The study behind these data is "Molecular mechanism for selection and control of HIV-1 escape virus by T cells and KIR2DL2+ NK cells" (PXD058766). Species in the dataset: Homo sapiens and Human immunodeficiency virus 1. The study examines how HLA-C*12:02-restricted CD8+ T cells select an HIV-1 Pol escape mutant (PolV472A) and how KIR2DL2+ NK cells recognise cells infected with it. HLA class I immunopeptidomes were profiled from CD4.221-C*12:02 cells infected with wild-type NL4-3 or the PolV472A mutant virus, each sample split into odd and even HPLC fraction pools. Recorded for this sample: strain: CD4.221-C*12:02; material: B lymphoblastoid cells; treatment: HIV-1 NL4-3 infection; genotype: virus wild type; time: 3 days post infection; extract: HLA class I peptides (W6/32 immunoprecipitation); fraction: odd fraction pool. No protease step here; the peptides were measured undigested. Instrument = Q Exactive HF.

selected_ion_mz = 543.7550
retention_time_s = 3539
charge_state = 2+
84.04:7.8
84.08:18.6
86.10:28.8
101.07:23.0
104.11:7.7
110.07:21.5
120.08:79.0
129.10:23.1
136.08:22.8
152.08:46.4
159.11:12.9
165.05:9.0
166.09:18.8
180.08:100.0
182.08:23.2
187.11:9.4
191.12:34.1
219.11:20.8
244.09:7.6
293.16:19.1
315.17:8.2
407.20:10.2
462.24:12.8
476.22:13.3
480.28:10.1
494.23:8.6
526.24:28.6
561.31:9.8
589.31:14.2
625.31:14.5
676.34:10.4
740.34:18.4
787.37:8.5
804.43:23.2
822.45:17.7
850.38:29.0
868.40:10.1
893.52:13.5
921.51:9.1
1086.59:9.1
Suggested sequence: FAQDVGRM[Oxidation]F [99%]
Modified residues: oxidation on M8
Molecular formula: C48H71N13O14S
Monoisotopic mass: 1085.4964 Da
Precursor error: -0.9 ppm
Share of listed intensity explained: 39%
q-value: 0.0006
Species: Homo sapiens
Order taken from the database: F1-A2, G6-M8
Annotation:
84.04 → imm(Q-NH3)
101.07 → imm(Q)
120.08 → imm(F)
166.09 → y1+
191.12 → a2+
219.11 → b2+
462.24 → y4-CH4SO+
526.24 → y4+
561.31 → y5-CH4SO+
625.31 → y5+
676.34 → y6-CH4SO+
740.34 → y6+
850.38 → y7-H2O+
868.40 → y7+